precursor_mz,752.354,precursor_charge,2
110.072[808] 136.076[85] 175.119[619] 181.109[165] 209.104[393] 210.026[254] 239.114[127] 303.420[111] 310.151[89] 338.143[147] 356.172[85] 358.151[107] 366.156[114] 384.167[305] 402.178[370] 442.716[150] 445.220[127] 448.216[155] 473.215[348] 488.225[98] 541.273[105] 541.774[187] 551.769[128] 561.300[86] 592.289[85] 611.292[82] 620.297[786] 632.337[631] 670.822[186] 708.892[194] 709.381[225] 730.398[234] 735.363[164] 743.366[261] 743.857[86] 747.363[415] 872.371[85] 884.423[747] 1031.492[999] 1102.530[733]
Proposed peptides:
1. YTHAFHDALGTDR (99%)
Theoretical neutral mass: 1502.6902 Da | Cleavages seen: 10 of 12 | Protein's organism: Candidatus Nitrospira | Order taken from the database: G10-D12
Fragment assignments:
110.072[808][Imm-H] 136.076[85][Imm-Y] 175.119[619][y1] 181.109[165][internal HA-CO] 209.104[393][internal HA] 210.026[254][?] 239.114[127][internal TH] 303.420[111][?] 310.151[89][internal THA] 338.143[147][?] 356.172[85][internal HAF] 358.151[107][?] 366.156[114][?] 384.167[305][b3-H2O] 402.178[370][b3] 442.716[150][y8++] 445.220[127][a4] 448.216[155][y4] 473.215[348][b4] 488.225[98][?] 541.273[105][?] 541.774[187][?] 551.769[128][y10++] 561.300[86][y5] 592.289[85][?] 611.292[82][y11-H2O++] 620.297[786][y11++] 632.337[631][y6] 670.822[186][y12++] 708.892[194][?] 709.381[225][?] 730.398[234][?] 735.363[164][?] 743.366[261][?] 743.857[86][?] 747.363[415][y7] 872.371[85][b7] 884.423[747][y8] 1031.492[999][y9] 1102.530[733][y10]

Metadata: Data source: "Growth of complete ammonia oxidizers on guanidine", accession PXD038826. The sample originates from Candidatus Nitrospira inopinata. Cells lysed in urea/thiourea, reduced with DTT, alkylated with iodoacetamide, trypsin digested, desalted on C18 ZipTips; nanoLC-MS on Q Exactive HF, Orbitrap MS 350-1550 m/z at 120,000 resolution. Proteolysis: trypsin. Acquisition details: instrument Q Exactive HF, fragmentation HCD.